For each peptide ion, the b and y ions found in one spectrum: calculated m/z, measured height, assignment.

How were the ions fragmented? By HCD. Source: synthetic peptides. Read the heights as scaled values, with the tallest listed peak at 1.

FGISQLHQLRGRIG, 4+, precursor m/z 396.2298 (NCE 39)
189.123 [0.10] (y2)
205.097 [0.09] (b2)
279.677 [0.03] (y5++)
312.854 [0.08] (y8+++)
336.219 [0.03] (y6++)
345.224 [0.03] (y3)
350.549 [0.02] (y9+++)
400.248 [0.19] (y7++)
402.246 [0.21] (y4)
422.246 [0.02] (y11+++)
465.265 [0.02] (b12+++)
468.778 [0.65] (y8++)
525.320 [0.55] (y9++)
558.347 [0.03] (y5)
589.349 [0.18] (y10++)
632.865 [1.00] (y11++)
671.431 [0.03] (y6)
799.490 [0.04] (y7)
936.549 [0.03] (y8)

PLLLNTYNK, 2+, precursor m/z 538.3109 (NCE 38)
147.113 [0.23] (y1)
211.144 [1.00] (b2)
324.228 [0.35] (b3)
424.219 [0.26] (y3)
437.312 [0.05] (b4)
525.267 [0.22] (y4)
551.355 [0.04] (b5)
639.310 [0.31] (y5)
752.394 [0.31] (y6)
865.478 [0.40] (y7)
978.562 [0.20] (y8)

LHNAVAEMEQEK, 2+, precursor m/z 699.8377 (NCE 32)
147.113 [0.12] (y1)
251.150 [1.00] (b2)
276.155 [0.05] (y2)
365.193 [0.22] (b3)
404.214 [0.06] (y3)
436.230 [0.15] (b4)
533.257 [0.06] (y4)
535.299 [0.07] (b5)
643.296 [0.39] (y11++)
664.297 [0.13] (y5)
735.378 [0.06] (b7)
793.340 [0.14] (y6)
864.377 [0.30] (y7)
963.445 [0.21] (y8)
995.461 [0.04] (b9)
1034.482 [0.31] (y9)
1148.525 [0.65] (y10)

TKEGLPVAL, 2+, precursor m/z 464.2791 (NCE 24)
132.102 [0.54] (y1)
203.139 [0.84] (y2)
230.150 [0.12] (b2)
302.207 [0.02] (y3)
313.679 [0.32] (b6++)
359.193 [0.03] (b3)
363.213 [0.14] (b7++)
398.732 [0.30] (b8++)
399.260 [0.37] (y4)
416.214 [0.01] (b4)
529.298 [0.33] (b5)
569.366 [0.01] (y6)
626.351 [0.08] (b6)
698.408 [0.08] (y7)
725.419 [1.00] (b7)
796.456 [0.67] (b8)
826.503 [0.02] (y8)

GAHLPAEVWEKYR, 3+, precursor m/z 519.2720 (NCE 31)
129.066 [0.02] (b2)
175.119 [0.07] (y1)
233.642 [0.02] (y3++)
238.634 [0.01] (b5++)
266.125 [0.65] (b3)
274.153 [0.01] (b6++)
338.182 [0.11] (y2)
338.674 [0.03] (b7++)
379.209 [0.35] (b4)
388.208 [0.01] (b8++)
391.203 [0.22] (y5++)
440.737 [0.15] (y6++)
466.277 [0.25] (y3)
476.262 [0.03] (b5)
505.259 [0.06] (y7++)
540.777 [0.08] (y8++)
547.299 [0.07] (b6)
589.304 [1.00] (y9++)
595.320 [0.49] (y4)
645.846 [0.27] (y10++)
676.341 [0.28] (b7)
691.349 [0.01] (b12++)
714.375 [0.02] (y11++)
775.410 [0.19] (b8)
781.399 [0.59] (y5)
880.468 [0.14] (y6)
961.489 [0.02] (b9)
1009.510 [0.09] (y7)
1080.547 [0.08] (y8)
1090.532 [0.01] (b10)
1177.600 [0.06] (y9)

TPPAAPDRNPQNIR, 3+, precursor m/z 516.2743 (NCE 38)
175.119 [0.12] (y1)
199.108 [0.08] (b2)
288.203 [0.01] (y2)
296.160 [0.01] (b3)
314.182 [0.01] (y5++)
449.254 [0.12] (y7++)
506.768 [0.01] (y8++)
555.294 [0.13] (y9++)
590.813 [0.12] (y10++)
626.331 [0.23] (y11++)
627.357 [0.08] (y5)
674.858 [1.00] (y12++)
723.384 [0.02] (y13++)
741.400 [0.03] (y6)

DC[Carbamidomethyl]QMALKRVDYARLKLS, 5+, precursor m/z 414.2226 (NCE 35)
106.050 [0.95] (y1)
219.134 [0.16] (y2)
276.065 [0.26] (b2)
344.229 [0.04] (y6++)
404.123 [0.27] (b3)
407.575 [0.07] (y10+++)
425.761 [0.31] (y7++)
450.273 [0.52] (y11+++)
483.274 [0.05] (y8++)
487.968 [0.55] (y12+++)
511.647 [1.00] (y13+++)
535.164 [0.04] (b4)
555.327 [0.32] (y14+++)
610.859 [0.04] (y10++)
674.907 [0.18] (y11++)
687.451 [0.04] (y6)
731.449 [0.11] (y12++)
766.967 [0.14] (y13++)
850.515 [0.05] (y7)

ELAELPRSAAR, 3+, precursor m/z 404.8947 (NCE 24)
175.119 [0.03] (y1)
243.134 [0.02] (b2)
246.156 [0.01] (y2)
280.667 [0.01] (y5++)
314.171 [0.01] (b3)
317.193 [0.01] (y3)
329.193 [0.27] (y6++)
385.735 [0.57] (y7++)
404.225 [0.02] (y4)
405.229 [0.01] (b7++)
450.257 [0.45] (y8++)
485.775 [1.00] (y9++)
542.317 [0.05] (y10++)
657.379 [0.01] (y6)

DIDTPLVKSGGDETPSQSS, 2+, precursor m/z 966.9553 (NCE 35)
106.050 [0.09] (y1)
193.082 [0.06] (y2)
229.118 [0.32] (b2)
321.140 [0.17] (y3)
344.145 [0.36] (b3)
408.173 [0.09] (y4)
445.193 [0.41] (b4)
505.225 [1.00] (y5)
542.246 [0.11] (b5)
606.273 [0.12] (y6)
655.330 [0.16] (b6)
714.846 [0.01] (b14++)
744.862 [0.02] (y15++)
754.398 [0.24] (b7)
1026.547 [0.02] (b10)
1179.512 [0.10] (y12)
1198.595 [0.05] (b12)
1327.638 [0.03] (b13)
1428.685 [0.08] (b14)
1488.718 [0.04] (y15)

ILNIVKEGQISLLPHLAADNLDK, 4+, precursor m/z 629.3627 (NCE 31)
147.113 [0.19] (y1)
227.175 [0.56] (b2)
262.140 [0.09] (y2)
341.218 [0.34] (b3)
454.302 [0.04] (b4)
489.267 [0.08] (y4)
498.759 [0.11] (y9++)
547.285 [0.85] (y10++)
603.828 [0.14] (y11++)
654.693 [0.18] (y18+++)
660.370 [0.06] (y12++)
675.331 [0.10] (y6)
687.716 [0.46] (y19+++)
703.886 [0.28] (y13++)
725.411 [0.18] (y20+++)
746.368 [0.23] (y7)
760.428 [0.16] (y14++)
763.425 [1.00] (y21+++)
801.120 [0.37] (y22+++)
852.968 [0.17] (y16++)
859.452 [0.18] (y8)
917.489 [0.25] (y17++)
981.536 [0.17] (y18++)
995.588 [0.07] (b9)
1031.071 [0.08] (y19++)
1093.564 [0.46] (y10)
1195.704 [0.06] (b11)
1206.648 [0.07] (y11)

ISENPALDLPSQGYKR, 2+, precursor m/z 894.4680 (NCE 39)
175.119 [0.29] (y1)
201.123 [0.14] (b2)
303.214 [0.04] (y2)
330.166 [0.04] (b3)
444.209 [0.06] (b4)
466.277 [0.02] (y3)
523.299 [0.09] (y4)
541.262 [0.02] (b5)
612.299 [0.03] (b6)
651.357 [0.05] (y5)
672.867 [0.02] (y12++)
738.389 [0.09] (y6)
835.442 [1.00] (y7)
948.526 [0.84] (y8)
1063.553 [0.42] (y9)
1176.637 [0.26] (y10)
1247.674 [0.15] (y11)
1344.727 [0.32] (y12)
1458.770 [0.02] (y13)
1587.812 [0.02] (y14)
1674.845 [0.01] (y15)

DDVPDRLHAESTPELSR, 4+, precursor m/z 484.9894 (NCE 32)
175.119 [0.22] (y1)
188.121 [0.02] (y3++)
231.061 [0.28] (b2)
262.151 [0.41] (y2)
301.169 [0.69] (y5++)
330.130 [0.08] (b3)
375.235 [1.00] (y3)
376.188 [0.02] (y10+++)
474.730 [0.23] (b8++)
495.249 [0.09] (y9++)
504.278 [0.60] (y4)
510.249 [0.20] (b9++)
536.609 [0.06] (y14+++)
574.770 [0.50] (b10++)
588.280 [0.03] (b16+++)
601.330 [0.46] (y5)
618.286 [0.30] (b11++)
620.320 [0.06] (y11++)
668.810 [0.12] (b12++)
698.310 [0.02] (b6)
781.858 [0.03] (b14++)
789.410 [0.03] (y7)
804.410 [0.02] (y14++)
811.394 [0.08] (b7)
948.453 [0.09] (b8)
989.490 [0.05] (y9)
1019.490 [0.03] (b9)
1148.533 [0.02] (b10)

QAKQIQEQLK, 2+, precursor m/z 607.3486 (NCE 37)
147.113 [1.00] (y1)
200.103 [0.23] (b2)
260.197 [0.76] (y2)
328.198 [0.29] (b3)
388.255 [0.26] (y3)
413.725 [0.11] (b7++)
456.257 [0.11] (b4)
507.801 [0.29] (y8++)
517.298 [0.55] (y4)
534.296 [0.06] (b9++)
569.341 [0.14] (b5)
645.357 [0.68] (y5)
758.441 [1.00] (y6)
826.442 [0.12] (b7)
886.499 [0.68] (y7)
1014.594 [0.49] (y8)
1085.631 [0.10] (y9)